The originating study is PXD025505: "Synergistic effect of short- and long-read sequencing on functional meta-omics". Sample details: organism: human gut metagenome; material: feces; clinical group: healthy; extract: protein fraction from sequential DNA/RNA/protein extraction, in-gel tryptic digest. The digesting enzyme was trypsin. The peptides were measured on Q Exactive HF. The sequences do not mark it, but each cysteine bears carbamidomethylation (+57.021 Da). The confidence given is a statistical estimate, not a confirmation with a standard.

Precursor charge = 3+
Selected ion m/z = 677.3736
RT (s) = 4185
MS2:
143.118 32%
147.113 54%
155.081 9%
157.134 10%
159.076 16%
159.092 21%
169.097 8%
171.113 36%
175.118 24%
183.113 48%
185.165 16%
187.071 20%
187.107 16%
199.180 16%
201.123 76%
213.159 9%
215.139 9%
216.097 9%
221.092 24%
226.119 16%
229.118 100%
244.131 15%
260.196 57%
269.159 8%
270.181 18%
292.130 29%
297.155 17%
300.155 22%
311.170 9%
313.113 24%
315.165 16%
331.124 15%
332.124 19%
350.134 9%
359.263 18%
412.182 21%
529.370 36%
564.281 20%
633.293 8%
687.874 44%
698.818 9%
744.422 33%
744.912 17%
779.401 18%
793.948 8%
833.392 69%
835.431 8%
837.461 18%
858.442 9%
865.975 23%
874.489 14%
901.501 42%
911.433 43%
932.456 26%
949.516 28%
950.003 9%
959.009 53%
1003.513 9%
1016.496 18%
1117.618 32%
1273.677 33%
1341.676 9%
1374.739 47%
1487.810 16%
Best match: IDAGSVITGVDKTEDGIVIK [confident]
Mods: none; Calculated monoisotopic mass: 2029.0943 Da; Error: +2.3 ppm; Explained intensity: 62%; Backbone bonds with an ion: 14 of 19; Order not shown by the fragments: G9-V10, D11-K12, T13-D15, G16-I17
Marked peaks: 143.118 is GI-CO internal, 147.113 is y1, 159.076 is TG internal, 169.097 is SV-H2O internal, 171.113 is GI internal, 185.165 is VI-CO internal, 187.071 is DA internal, 187.107 is SV internal, 201.123 is a2, 213.159 is VI internal, 215.139 is IT internal, 216.097 is AGS internal, 229.118 is b2, 244.131 is DK internal, 260.196 is y2, 270.181 is GIV internal, 300.155 is b3, 315.165 is AGSV internal, 331.124 is DAGS internal, 359.263 is y3, 529.370 is y5, 687.874 is y13 2+, 744.422 is y14 2+, 793.948 is y15 2+, 837.461 is y16 2+, 865.975 is y17 2+, 874.489 is y8, 901.501 is y18 2+, 950.003 is y19-H2O 2+, 959.009 is y19 2+, 1117.618 is y10, 1273.677 is y12, 1374.739 is y13, 1487.810 is y14